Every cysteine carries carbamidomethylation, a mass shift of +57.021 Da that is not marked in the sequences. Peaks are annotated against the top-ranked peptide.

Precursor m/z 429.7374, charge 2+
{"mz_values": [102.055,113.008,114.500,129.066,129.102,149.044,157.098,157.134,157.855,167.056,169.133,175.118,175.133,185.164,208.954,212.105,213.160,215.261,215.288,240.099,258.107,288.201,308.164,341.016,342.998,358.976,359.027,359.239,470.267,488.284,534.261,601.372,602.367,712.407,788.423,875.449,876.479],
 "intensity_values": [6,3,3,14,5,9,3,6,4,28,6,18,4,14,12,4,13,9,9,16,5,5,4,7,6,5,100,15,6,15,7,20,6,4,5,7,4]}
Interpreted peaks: 601.37 (y5); 175.12 (y1); 240.10 (b2-H2O); 488.28 (y4); 359.24 (y3); 470.27 (y4-H2O); 102.06 (a1); 258.11 (b2); 288.20 (y2); 712.41 (y6-NH3)
Sequence: EQLEALR
Chance of being right: 0.90
Precursor error: -0.5 ppm
Explained intensity: 27%
Cleavages seen: 5 of 6
Neutral mass: 857.460 Da

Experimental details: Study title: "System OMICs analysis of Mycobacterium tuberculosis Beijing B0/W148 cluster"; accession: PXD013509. The sample material stems from Mycobacterium tuberculosis. Conditions of this sample: material: cells; medium: Middlebrook 7H9 with OADC; extract: whole-cell lysate, in-gel trypsin digest. Enzyme used for proteolysis: trypsin. Data were collected on Q Exactive.